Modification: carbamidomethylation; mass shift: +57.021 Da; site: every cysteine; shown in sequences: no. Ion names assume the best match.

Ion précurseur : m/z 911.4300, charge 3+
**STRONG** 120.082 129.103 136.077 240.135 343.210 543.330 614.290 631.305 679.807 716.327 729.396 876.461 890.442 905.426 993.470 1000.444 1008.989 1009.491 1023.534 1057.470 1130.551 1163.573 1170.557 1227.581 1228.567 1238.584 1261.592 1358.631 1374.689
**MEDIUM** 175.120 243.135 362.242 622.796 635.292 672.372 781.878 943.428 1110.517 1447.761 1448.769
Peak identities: 120.082 = imm(F) | 129.103 = y1-H2O | 240.135 = b2-H2O | 362.242 = y3 | 614.290 = y12^2 | 622.796 = b12-NH3^2 | 631.305 = b12^2 | 679.807 = y13^2 | 716.327 = b7 | 781.878 = b15^2 | 905.426 = precursor-H2O^3 | 943.428 = y8 | 993.470 = y10-CH4SO | 1000.444 = y9 | 1008.989 = y19^2 | 1009.491 = y19^2 13C | 1057.470 = y10 | 1130.551 = b11 | 1163.573 = y12-CH4SO | 1170.557 = y11 | 1227.581 = y12 | 1261.592 = b12 | 1358.631 = y13 | 1374.689 = b13
Shortlist:
1. EKAGQSDPFLGMIMGLGGGM[+15.9949]DFDSKK 0.90
Formula: C117H186N30O39S3
Calculated monoisotopic mass: 2731.2656 Da
Precursor error: +1.0 ppm
Share of listed intensity explained: 64%
Bonds covered: 10 of 25
Protein: NAD-dependent protein deacetylase sirtuin-2 (SIRT2, Q8IXJ6)
Location: 288-313
Organism: Homo sapiens
Stretches of unproven order: E1-D7, P8-G11, G19-D23, S24-K26

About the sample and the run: Species sampled: Homo sapiens. The proteins underwent trypsin digestion. Tandem mass spectra were obtained by HCD.